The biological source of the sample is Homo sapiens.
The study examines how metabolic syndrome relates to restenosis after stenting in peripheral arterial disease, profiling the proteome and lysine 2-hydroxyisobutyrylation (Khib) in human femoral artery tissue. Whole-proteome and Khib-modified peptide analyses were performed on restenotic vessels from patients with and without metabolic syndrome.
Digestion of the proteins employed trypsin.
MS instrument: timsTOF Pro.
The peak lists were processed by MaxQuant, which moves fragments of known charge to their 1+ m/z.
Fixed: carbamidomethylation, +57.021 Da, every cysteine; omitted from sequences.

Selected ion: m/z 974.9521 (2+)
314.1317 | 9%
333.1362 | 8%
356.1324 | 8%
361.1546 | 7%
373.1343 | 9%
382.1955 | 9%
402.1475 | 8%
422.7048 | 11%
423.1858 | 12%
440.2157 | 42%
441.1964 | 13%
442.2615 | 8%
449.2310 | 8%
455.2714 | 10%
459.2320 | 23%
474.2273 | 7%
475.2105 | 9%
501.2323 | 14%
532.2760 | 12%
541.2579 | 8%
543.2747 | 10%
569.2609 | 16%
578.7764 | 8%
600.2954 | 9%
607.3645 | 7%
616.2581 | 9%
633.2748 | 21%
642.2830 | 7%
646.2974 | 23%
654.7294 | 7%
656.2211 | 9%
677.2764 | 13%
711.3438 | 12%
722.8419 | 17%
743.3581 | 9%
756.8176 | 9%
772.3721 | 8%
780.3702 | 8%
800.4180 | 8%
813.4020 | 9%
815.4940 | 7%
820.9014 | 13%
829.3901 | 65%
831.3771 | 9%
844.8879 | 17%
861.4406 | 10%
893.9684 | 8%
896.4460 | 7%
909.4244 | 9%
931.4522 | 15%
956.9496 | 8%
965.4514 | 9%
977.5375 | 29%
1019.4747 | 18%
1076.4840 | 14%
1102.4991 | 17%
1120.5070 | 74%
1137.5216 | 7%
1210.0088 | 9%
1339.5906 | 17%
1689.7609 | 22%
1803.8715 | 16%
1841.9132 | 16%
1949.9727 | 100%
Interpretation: APHPDQPEFTPVQDELE (prob. 0.99)
PTMs: none | Chemical formula: C86H125N21O31 | Monoisotopic mass: 1947.8850 Da | Mass error: +2.4 ppm | Cleavages seen: 8 of 16 | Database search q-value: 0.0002 | From protein: Collagen alpha-1(XIV) chain (COL14A1, Q05707) | Protein positions: 1771-1787 | Species: Homo sapiens | Precursor neutral mass: 1947.890 Da | Cleavage: one end was not made by the enzyme | Order not fixed by the main ion series: A1-Q6, E8-F9, P11-V12, L16-E17
Explained peaks:
314.1317 | 9% [n/a]
333.1362 | 8% [n/a]
356.1324 | 8% [n/a]
361.1546 | 7% [n/a]
373.1343 | 9% [internal QDE]
382.1955 | 9% [n/a]
402.1475 | 8% [n/a]
422.7048 | 11% [n/a]
423.1858 | 12% [n/a]
440.2157 | 42% [internal PVQD]
441.1964 | 13% [n/a]
442.2615 | 8% [n/a]
449.2310 | 8% [n/a]
455.2714 | 10% [n/a]
459.2320 | 23% [n/a]
474.2273 | 7% [n/a]
475.2105 | 9% [n/a]
501.2323 | 14% [b(9)-H2O++]
532.2760 | 12% [n/a]
541.2579 | 8% [n/a]
543.2747 | 10% [n/a]
569.2609 | 16% [internal PVQDE]
578.7764 | 8% [n/a]
600.2954 | 9% [n/a]
607.3645 | 7% [n/a]
616.2581 | 9% [y(5)-NH3]
633.2748 | 21% [y(5)]
642.2830 | 7% [n/a]
646.2974 | 23% [b(6)]
654.7294 | 7% [n/a]
656.2211 | 9% [n/a]
677.2764 | 13% [n/a]
711.3438 | 12% [n/a]
722.8419 | 17% [b(13)++]
743.3581 | 9% [b(7)]
756.8176 | 9% [n/a]
772.3721 | 8% [n/a]
780.3702 | 8% [b(14)++]
800.4180 | 8% [n/a]
813.4020 | 9% [n/a]
815.4940 | 7% [n/a]
820.9014 | 13% [n/a]
829.3901 | 65% [y(7)]
831.3771 | 9% [n/a]
844.8879 | 17% [b(15)++]
861.4406 | 10% [n/a]
893.9684 | 8% [n/a]
896.4460 | 7% [n/a]
909.4244 | 9% [n/a]
931.4522 | 15% [n/a]
956.9496 | 8% [n/a]
965.4514 | 9% [n/a]
977.5375 | 29% [n/a]
1019.4747 | 18% [b(9)]
1076.4840 | 14% [n/a]
1102.4991 | 17% [b(10)-H2O]
1120.5070 | 74% [b(10)]
1137.5216 | 7% [n/a]
1210.0088 | 9% [n/a]
1339.5906 | 17% [n/a]
1689.7609 | 22% [n/a]
1803.8715 | 16% [n/a]
1841.9132 | 16% [n/a]
1949.9727 | 100% [n/a]